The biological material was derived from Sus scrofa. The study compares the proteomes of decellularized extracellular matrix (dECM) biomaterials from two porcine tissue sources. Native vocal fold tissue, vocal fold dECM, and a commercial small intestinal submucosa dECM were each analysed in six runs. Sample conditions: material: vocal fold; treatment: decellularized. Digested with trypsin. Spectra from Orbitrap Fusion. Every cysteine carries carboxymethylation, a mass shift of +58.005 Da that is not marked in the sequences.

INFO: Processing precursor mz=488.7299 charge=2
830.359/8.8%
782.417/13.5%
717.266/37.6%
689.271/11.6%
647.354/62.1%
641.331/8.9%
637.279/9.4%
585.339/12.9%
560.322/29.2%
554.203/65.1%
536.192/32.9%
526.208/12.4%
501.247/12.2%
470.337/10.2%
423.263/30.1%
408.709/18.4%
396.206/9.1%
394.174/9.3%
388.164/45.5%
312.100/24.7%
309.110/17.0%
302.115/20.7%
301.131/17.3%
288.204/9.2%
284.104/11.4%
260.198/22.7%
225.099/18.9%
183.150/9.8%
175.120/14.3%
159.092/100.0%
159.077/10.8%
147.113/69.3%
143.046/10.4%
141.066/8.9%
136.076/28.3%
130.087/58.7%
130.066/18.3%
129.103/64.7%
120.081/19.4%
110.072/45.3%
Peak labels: imm(H) 110.07; y_1-H2O 129.10; y_1-NH3 130.09; imm(Y) 136.08; y_1 147.11; imm(W) 159.09; internal SH 225.10; y_2 260.20; internal HY 301.13; a_2 302.12; b_2-H2O 312.10; internal SHY 388.16; y_6-NH3 2+ 408.71; y_3 423.26; internal SHYL 501.25; a_4 526.21; b_4-H2O 536.19; b_4 554.20; y_4 560.32; y_5 647.35; a_5 689.27; b_5 717.27; b_6 830.36
Peptide call: (+27.99)-DWSHYLK
Estimated probability: 0.80
Other contenders: DWS(+27.99)HYLK (prob. 0.05)
Localization is not certain.
Protein's organism: Sus scrofa
Precursor neutral mass: 975.445 Da